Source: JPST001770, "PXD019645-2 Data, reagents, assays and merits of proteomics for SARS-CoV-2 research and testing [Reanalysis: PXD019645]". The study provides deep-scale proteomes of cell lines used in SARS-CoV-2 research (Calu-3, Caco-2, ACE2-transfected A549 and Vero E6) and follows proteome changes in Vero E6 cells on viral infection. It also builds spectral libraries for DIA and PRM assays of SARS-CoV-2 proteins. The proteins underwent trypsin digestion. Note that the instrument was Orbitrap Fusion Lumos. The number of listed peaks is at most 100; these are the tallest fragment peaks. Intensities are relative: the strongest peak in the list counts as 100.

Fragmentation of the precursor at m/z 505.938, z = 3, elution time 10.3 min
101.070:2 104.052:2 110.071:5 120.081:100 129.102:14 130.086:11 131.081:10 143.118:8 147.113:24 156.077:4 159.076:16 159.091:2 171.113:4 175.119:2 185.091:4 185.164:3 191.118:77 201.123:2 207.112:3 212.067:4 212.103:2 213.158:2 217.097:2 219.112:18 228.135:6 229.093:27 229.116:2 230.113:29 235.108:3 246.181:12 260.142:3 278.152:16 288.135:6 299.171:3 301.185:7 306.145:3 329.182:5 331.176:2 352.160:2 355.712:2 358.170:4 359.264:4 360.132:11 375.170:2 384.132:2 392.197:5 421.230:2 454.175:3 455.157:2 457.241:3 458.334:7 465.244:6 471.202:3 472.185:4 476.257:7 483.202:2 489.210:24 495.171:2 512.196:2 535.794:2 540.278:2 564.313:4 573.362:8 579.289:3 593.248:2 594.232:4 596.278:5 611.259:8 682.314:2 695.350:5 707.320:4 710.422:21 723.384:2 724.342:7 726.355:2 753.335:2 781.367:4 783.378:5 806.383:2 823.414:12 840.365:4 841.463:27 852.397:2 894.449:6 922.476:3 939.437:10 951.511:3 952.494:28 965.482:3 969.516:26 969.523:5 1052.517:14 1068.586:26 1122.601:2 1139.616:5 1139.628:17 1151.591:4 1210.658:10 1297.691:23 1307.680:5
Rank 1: AFSAAVQMHDVLVK (prob. 99%)
Modifications: none; Theoretical neutral mass: 1514.7915 Da; Explained intensity: 71%
Fragment matches:
147.113,y1
246.181,y2
359.264,y3
458.334,y4
573.362,y5
710.422,y6
355.712,y6(2+)
841.463,y7
421.230,y7(2+)
969.516,y8
1068.586,y9
1139.628,y10
1210.658,y11
1297.691,y12
219.112,b2
306.145,b3
806.383,b8
129.102,y1-H2O
130.086,y1-NH3
951.511,y8-H2O
952.494,y8-NH3
476.257,y8-H2O(2+)
1122.601,y10-NH3
288.135,b3-H2O
191.118,a2
278.152,a3
131.081,int SA-CO
143.118,int AV-CO
159.076,int SA
171.113,int AV
185.164,int VL-CO
207.112,int FS-CO
212.103,int SAA-H2O
213.158,int VL
217.097,int FS-H2O
228.135,int VQ
230.113,int SAA
235.108,int FS
299.171,int AVQ
329.182,int SAAV
352.160,int HDV
384.132,int MHD
465.244,int HDVL
483.202,int MHDV
512.196,int QMHD
101.070,immonium Q
104.052,immonium M
110.071,immonium H
120.081,immonium F